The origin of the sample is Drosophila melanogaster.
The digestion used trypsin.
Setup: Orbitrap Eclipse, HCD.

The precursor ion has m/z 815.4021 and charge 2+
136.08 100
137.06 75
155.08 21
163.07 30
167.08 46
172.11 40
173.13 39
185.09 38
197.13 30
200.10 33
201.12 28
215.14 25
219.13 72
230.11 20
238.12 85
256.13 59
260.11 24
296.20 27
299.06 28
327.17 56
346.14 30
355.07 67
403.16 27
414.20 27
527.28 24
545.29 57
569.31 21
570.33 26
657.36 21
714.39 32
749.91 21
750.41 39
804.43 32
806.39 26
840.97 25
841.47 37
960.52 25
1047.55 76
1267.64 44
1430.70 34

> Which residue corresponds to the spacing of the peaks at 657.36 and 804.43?
The separation is 147.07, consistent with phenylalanine (F) at residue mass 147.07.

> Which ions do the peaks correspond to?
136.08 = Imm-Y, 1047.55 = y9, 1267.64 = y11, 172.11 = a2, 1430.70 = y12, 200.10 = b2, 804.43 = y6, 346.14 = b3-NH3, 403.16 = b4-NH3, 806.39 = parent-H2O(2+), 570.33 = y4, 960.52 = y8, 657.36 = y5

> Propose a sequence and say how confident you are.
QAYGYSGVFSFYIK [99%]

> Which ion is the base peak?
The ion at m/z 136.08 is Imm-Y, corresponding to the immonium ion of tyrosine.

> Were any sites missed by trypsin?
No missed cleavages.